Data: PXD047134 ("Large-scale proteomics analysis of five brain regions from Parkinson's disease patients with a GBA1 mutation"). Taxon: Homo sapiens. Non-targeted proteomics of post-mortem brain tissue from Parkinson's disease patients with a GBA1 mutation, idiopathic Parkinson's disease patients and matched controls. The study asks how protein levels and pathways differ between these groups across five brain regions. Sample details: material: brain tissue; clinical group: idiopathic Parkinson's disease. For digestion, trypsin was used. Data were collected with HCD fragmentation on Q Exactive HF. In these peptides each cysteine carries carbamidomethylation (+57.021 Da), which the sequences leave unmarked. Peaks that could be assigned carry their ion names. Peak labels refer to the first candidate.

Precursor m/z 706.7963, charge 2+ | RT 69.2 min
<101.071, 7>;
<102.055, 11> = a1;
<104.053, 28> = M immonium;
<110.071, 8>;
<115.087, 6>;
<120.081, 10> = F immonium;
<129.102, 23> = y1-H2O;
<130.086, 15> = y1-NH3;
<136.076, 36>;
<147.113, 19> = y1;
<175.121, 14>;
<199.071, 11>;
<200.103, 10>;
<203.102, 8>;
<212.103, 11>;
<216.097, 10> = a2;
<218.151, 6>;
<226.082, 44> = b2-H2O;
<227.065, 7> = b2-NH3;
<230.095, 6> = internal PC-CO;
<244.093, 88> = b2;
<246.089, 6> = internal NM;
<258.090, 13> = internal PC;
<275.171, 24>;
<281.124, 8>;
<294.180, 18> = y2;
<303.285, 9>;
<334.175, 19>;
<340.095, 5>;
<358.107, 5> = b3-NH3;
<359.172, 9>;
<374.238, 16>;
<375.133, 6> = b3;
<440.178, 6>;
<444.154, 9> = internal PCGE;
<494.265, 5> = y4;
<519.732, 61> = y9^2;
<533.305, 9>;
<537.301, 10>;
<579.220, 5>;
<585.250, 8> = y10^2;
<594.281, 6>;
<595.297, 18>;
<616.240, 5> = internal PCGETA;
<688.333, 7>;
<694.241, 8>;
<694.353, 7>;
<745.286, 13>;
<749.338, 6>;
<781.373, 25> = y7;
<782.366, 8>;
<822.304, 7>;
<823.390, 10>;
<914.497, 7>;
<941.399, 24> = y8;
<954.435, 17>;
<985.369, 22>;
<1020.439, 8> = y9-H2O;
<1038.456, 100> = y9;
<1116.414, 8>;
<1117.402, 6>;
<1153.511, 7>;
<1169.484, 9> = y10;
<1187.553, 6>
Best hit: ENMPCGETAEFK
Match confidence: confident
Close rivals: nothing close
Modifications: only the fixed ones
Calculated mass: 1411.5748 Da
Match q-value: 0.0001
Protein match: Oxidation resistance protein 1 (OXR1, Q8N573)
Protein positions: 467-478
Species: Homo sapiens
Measured neutral mass: 1411.578 Da
Order not shown by the fragments: E1-N2, G6-T8, A9-E10